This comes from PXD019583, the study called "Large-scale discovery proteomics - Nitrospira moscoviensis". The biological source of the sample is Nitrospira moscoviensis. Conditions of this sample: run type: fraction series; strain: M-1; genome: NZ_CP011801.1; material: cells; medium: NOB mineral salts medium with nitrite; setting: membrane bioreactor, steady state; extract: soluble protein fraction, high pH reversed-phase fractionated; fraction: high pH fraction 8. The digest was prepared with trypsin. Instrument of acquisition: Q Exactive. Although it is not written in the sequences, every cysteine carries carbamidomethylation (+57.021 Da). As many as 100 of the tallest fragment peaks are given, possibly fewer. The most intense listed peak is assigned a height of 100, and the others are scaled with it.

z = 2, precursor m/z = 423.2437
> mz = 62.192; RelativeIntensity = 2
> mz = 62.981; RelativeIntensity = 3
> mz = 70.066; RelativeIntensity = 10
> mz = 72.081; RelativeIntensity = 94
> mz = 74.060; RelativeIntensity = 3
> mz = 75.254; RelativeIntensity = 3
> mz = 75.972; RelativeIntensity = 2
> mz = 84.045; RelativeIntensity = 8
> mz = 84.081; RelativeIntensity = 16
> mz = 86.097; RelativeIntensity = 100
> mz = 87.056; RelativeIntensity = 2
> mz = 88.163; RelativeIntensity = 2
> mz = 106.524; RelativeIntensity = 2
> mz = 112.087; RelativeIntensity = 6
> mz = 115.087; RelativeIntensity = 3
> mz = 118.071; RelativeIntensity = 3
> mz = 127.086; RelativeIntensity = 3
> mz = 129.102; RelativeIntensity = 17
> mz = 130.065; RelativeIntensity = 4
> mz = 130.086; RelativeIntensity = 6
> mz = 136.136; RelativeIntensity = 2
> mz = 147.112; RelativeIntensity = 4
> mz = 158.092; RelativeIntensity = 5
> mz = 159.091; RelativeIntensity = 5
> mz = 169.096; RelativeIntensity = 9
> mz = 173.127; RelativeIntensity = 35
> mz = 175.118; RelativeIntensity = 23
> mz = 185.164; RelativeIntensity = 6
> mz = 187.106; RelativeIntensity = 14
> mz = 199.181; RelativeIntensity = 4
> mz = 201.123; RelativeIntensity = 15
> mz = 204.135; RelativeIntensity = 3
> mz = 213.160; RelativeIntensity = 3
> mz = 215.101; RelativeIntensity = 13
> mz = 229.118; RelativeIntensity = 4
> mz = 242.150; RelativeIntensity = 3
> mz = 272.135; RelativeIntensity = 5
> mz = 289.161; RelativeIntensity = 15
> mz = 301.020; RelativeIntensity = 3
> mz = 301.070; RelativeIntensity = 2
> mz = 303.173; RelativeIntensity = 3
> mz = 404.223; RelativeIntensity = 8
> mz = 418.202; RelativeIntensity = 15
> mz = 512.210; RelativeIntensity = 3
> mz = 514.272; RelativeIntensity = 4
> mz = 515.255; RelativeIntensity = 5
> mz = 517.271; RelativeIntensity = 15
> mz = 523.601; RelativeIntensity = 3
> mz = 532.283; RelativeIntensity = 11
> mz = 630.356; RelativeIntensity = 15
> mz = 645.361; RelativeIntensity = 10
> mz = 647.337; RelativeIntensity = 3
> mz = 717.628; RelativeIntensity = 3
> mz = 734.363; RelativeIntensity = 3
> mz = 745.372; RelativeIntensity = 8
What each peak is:
* 175.118 = y(1) +R
* 303.173 = y(3) +AG
* 404.223 = y(4) +T
* 532.283 = y(5) +Q
* 645.361 = y(6) +I
* 201.123 = b(2) +SL
* 158.092 = y(1)-17
* 514.272 = y(5)-18
* 515.255 = y(5)-17
* 173.127 = a(2)
* 74.060 = imm T
* 84.045 = imm Q-17
* 86.097 = imm L/I
* 112.087 = imm R-17
Leading candidate: SLIQTAGR
Probability: 99%
Molecular formula: C35H64N12O12; Calculated monoisotopic mass: 844.4767 Da; Protein match: UvrABC system protein B (uvrB, A0A0K2GG86); Position in protein: 533-540; Species: Nitrospira moscoviensis; Measured neutral mass: 844.473 Da